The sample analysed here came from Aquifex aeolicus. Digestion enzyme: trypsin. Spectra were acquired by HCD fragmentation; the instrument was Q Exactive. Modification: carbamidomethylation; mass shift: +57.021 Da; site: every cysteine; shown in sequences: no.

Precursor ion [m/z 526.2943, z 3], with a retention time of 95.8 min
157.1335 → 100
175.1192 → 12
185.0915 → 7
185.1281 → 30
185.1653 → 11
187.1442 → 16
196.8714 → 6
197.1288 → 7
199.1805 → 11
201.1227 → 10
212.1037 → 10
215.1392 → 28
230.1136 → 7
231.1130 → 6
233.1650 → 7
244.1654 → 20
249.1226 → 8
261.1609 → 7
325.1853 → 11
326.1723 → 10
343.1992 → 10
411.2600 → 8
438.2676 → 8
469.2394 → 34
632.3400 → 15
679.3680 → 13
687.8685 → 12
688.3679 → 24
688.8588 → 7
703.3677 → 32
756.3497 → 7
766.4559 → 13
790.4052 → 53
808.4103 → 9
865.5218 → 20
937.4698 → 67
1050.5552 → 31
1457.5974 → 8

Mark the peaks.
175.1192 (y1+ +R), 632.3400 (y5+), 703.3677 (y6+ +A), 790.4052 (y7+ +S), 937.4698 (y8+ +F), 469.2394 (y8++), 1050.5552 (y9+ +I), 185.1281 (b2+ +AI), 687.8685 (y12-H2O++), 688.3679 (y12-NH3++), 157.1335 (a2+), 187.1442 (int. TL-CO), 197.1288 (int. TL-H2O), 212.1037 (int. QT-H2O), 215.1392 (int. TL), 230.1136 (int. QT), 233.1650 (int. IF-CO), 261.1609 (int. IF), 325.1853 (int. IQT-H2O), 343.1992 (int. IQT)

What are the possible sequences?
1) AIQTLIFSAEEAKR [99%]

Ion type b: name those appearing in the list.
b2.

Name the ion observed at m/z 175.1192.
Peak m/z 175.1192 -> y1+: the last residue (R), charge 1+.

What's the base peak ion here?
That peak, m/z 157.1335, is a2+: the first 2 residues (AI), charge 1+, minus CO.